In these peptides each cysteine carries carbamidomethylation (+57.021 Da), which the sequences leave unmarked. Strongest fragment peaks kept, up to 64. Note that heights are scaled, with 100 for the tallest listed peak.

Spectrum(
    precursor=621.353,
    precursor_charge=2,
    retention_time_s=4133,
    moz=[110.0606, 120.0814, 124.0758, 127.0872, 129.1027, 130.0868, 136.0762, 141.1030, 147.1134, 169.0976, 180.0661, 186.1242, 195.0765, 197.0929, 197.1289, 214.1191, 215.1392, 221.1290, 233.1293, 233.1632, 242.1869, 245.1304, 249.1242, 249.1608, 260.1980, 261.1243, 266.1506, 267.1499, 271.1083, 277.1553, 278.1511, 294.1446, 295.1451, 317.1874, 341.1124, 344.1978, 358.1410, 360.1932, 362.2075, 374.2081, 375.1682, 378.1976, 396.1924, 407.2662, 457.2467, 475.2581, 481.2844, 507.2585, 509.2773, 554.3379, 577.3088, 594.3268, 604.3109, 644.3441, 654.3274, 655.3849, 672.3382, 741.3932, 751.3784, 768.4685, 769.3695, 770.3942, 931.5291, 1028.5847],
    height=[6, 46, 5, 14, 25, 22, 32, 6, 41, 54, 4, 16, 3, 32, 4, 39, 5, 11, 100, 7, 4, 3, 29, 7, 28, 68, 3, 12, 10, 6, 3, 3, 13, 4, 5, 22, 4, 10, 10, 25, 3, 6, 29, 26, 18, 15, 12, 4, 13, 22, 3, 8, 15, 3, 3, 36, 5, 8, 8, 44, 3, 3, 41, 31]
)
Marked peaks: 147.1134 [y1 +K], 260.1980 [y2 +I], 407.2662 [y3 +F], 554.3379 [y4 +F], 655.3849 [y5 +T], 768.4685 [y6 +L], 931.5291 [y7 +Y], 1028.5847 [y8 +P], 214.1191 [b2 +VN], 129.1027 [y1-H2O], 130.0868 [y1-NH3], 242.1869 [y2-H2O], 197.0929 [b2-NH3], 294.1446 [b3-NH3], 186.1242 [a2], 197.1289 [internal LT-H2O], 215.1392 [internal LT], 221.1290 [internal TF-CO], 233.1293 [internal PY-CO], 249.1242 [internal TF], 249.1608 [internal YL-CO], 261.1243 [internal PY], 267.1499 [internal FF-CO], 277.1553 [internal YL], 295.1451 [internal FF], 344.1978 [internal LTF-H2O], 362.2075 [internal LTF], 374.2081 [internal PYL], 375.1682 [internal NPY], 396.1924 [internal TFF], 475.2581 [internal PYLT], 509.2773 [internal LTFF], 120.0814 [imm F], 136.0762 [imm Y]
Match: VNPYLTFFIK
How sure: secure
Mods: none
Formula: C63H92N12O14
Monoisotopic mass: 1240.6856 Da
Share of listed intensity explained: 78%
Backbone bonds with an ion: 8 of 9
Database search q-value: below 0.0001
Protein match: DUF2846 domain-containing protein (FUT82_07675, A0A0B7GV89)
Residues the ladder does not order: V1-N2

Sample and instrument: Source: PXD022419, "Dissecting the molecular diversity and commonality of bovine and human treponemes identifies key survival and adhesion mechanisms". Sample conditions: material: cell pellet. The digesting enzyme was trypsin. Instrument used: Q Exactive.